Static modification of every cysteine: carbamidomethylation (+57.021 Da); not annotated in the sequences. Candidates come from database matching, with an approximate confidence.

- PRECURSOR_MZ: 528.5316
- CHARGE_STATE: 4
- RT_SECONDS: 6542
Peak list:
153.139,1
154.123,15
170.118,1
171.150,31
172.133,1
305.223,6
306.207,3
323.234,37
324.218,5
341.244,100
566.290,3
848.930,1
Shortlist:
#1 STIIPDFIGHTFAVHDGRK - 0.60
Peaks accounted for: 848.930 = y15++ | 566.290 = y15+++

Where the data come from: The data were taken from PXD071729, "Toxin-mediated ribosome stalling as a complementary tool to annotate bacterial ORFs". The sample material stems from Mycobacterium tuberculosis H37Rv. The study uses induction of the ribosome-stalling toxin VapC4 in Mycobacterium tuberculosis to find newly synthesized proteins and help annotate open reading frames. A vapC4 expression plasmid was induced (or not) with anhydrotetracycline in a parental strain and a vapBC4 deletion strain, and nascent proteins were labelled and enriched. Digestion enzyme: trypsin. Mass spectrometer used: Orbitrap Eclipse.